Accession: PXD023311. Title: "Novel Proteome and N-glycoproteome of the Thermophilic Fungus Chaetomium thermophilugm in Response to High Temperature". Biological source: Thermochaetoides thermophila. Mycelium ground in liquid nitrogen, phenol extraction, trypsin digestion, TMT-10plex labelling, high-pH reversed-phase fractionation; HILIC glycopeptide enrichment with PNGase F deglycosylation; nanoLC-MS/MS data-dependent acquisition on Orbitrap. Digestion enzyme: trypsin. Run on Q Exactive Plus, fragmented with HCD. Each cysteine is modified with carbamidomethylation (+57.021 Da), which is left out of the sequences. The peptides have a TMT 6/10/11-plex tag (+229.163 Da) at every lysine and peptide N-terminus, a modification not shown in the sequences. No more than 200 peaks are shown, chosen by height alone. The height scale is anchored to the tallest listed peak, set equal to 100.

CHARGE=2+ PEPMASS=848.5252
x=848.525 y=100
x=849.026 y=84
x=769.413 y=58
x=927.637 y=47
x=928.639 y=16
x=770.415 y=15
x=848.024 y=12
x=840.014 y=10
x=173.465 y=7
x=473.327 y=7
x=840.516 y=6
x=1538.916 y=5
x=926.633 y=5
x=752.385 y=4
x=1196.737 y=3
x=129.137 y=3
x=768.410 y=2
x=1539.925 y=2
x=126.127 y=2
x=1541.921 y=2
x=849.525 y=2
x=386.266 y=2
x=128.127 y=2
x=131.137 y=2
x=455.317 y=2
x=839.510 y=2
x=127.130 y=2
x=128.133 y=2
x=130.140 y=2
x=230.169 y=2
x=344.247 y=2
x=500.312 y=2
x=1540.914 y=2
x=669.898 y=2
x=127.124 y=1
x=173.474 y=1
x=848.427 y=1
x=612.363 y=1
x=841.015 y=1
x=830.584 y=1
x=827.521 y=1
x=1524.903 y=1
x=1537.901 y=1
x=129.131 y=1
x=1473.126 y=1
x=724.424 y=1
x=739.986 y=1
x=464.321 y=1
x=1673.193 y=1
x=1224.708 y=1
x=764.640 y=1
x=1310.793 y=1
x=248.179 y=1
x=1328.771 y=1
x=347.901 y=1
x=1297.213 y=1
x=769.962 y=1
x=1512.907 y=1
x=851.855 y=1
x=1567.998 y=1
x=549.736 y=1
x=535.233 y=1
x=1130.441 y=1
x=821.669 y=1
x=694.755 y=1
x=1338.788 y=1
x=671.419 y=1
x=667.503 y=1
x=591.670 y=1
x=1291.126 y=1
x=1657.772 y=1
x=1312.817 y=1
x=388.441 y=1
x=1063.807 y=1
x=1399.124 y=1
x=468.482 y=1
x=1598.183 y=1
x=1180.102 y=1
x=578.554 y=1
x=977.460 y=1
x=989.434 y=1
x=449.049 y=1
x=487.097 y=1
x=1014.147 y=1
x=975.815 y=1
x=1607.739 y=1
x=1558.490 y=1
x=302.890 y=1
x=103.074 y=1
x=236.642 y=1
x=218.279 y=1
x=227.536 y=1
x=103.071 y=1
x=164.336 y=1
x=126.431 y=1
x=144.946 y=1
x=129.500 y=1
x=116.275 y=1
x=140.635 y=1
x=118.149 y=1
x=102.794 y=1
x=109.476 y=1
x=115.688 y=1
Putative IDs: {"RNPGDPKPK": 0.99}
PTMs: only the fixed ones
Mass error: -2.5 ppm
Share of listed intensity explained: 79%
Bonds covered: 5 of 8
Protein's organism: Chaetomium thermophilum
Ion assignments:
* 848.53 = p(2+)
* 849.03 = p(2+)+i
* 769.41 = b5
* 927.64 = y4
* 928.64 = y4+i
* 770.42 = b5+i
* 840.01 = p-17(2+)
* 473.33 = y2
* 840.52 = p-17(2+)+i
* 752.39 = b5-17
* 1196.74 = y7
* 129.14 = tag reporter
* 126.13 = tag reporter
* 849.53 = p(2+)+2i
* 386.27 = b1
* 128.13 = tag reporter
* 131.14 = tag reporter
* 455.32 = y2-18
* 127.13 = tag reporter
* 128.13 = tag reporter
* 130.14 = tag reporter
* 230.17 = cleaved tag
* 500.31 = b2
* 127.12 = tag reporter
* 612.36 = b7(2+)
* 841.02 = p-17(2+)+2i
* 830.58 = y3
* 129.13 = tag reporter
* 464.32 = y4(2+)